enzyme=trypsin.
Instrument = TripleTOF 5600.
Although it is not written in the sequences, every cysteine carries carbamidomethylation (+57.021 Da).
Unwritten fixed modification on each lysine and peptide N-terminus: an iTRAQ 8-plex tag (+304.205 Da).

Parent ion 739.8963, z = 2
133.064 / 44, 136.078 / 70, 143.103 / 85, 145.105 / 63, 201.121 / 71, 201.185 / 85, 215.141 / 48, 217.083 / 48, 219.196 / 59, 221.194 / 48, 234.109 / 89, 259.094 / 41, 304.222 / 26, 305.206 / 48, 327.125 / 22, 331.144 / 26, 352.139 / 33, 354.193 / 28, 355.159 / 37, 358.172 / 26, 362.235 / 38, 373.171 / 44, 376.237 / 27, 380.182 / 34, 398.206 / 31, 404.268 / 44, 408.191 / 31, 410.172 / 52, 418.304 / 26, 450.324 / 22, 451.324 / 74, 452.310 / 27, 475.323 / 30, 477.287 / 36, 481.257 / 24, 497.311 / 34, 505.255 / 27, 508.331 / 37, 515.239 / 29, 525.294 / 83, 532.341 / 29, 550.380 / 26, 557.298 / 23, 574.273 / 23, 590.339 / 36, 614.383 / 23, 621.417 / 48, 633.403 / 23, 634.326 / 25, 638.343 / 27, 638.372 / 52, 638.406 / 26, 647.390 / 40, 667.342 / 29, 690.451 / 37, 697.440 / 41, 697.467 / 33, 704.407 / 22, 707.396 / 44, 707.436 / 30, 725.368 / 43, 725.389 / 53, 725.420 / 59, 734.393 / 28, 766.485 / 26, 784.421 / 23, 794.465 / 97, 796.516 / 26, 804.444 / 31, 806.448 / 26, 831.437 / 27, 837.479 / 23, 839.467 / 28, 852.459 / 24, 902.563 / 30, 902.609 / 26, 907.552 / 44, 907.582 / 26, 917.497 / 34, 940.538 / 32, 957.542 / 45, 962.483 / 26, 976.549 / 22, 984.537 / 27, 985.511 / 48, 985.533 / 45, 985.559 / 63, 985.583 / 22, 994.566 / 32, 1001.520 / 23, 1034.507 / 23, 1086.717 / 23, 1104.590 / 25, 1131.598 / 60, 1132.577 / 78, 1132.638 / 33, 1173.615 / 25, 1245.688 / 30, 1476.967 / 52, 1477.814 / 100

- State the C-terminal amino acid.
  That is asparagine (N).

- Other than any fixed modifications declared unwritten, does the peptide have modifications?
  Nope.

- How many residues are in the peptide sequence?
  Residue count: 10.

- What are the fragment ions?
  234.109 is y2 +TN | 362.235 is b1 +G | 525.294 is b2 +Y | 638.372 is b3 +I | 725.420 is b4 +S | 985.533 is b6 +PY | 1132.577 is b7 +F | 1245.688 is b8 +I | 217.083 is y2-NH3 | 707.396 is b4-H2O | 804.444 is b5-H2O | 497.311 is a2 | 957.542 is a6 | 136.078 is immonium Y

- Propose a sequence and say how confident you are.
  1) GYISPYFITN (confidence 0.99)

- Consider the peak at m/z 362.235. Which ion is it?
  At m/z 362.235: b1, corresponding to the first residue (G), charge 1+.